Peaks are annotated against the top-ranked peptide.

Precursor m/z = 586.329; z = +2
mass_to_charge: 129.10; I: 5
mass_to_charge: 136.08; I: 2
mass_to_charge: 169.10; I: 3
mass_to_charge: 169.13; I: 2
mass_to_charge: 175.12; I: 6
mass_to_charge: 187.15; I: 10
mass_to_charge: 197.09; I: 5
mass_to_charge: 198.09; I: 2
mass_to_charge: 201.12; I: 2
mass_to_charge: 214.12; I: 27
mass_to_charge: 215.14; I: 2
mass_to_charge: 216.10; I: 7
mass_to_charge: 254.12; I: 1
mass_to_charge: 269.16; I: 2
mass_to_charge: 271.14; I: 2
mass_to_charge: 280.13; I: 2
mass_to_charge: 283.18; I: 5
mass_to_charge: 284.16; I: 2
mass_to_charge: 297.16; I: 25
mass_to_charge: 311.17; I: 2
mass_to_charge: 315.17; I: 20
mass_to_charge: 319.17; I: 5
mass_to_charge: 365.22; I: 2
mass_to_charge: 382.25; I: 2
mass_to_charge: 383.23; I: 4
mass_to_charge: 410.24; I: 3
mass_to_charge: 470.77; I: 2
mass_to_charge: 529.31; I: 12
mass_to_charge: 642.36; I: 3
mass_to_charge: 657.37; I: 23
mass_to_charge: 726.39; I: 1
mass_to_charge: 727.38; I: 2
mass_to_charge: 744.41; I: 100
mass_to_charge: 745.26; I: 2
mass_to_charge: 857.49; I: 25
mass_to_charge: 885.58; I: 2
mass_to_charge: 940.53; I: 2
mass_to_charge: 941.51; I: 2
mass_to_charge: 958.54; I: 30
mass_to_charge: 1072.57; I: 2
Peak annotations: 175.12 is y1+ | 319.17 is y3+ | 529.31 is y5+ | 657.37 is y7+ | 744.41 is y8+ | 857.49 is y9+ | 958.54 is y10+ | 1072.57 is y11+ | 214.12 is b2+ | 315.17 is b3+ | 726.39 is y8-H2O+ | 727.38 is y8-NH3+ | 940.53 is y10-H2O+ | 941.51 is y10-NH3+ | 470.77 is y10-H2O++ | 197.09 is b2-NH3+ | 297.16 is b3-H2O+ | 410.24 is b4-H2O+ | 187.15 is TI-CO internal | 198.09 is NT-H2O internal | 201.12 is IS internal | 215.14 is TI internal | 216.10 is NT internal
Possible sequences:
* VNTISAGPLGSR	0.99
Mods: none; Monoisotopic mass: 1170.6357 Da; Intensity explained: 88%; Cleavages seen: 8 of 11; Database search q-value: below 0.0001; Observed mass: 1170.643 Da

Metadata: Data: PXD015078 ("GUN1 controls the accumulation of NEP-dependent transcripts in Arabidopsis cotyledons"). Sample: Arabidopsis thaliana. Soluble proteins from ground 6 DAS seedlings in HEPES buffer, short SDS-PAGE, in-gel trypsin digestion; nanoLC on a 40 cm C18 column, 60 min gradient, Q Exactive HF DDA (top 30). Recorded for this sample: strain: Col-0; genotype: wild type; material: seedlings (cotyledons); treatment: lincomycin; time: 6 days after sowing; extract: soluble protein fraction. Protease: trypsin.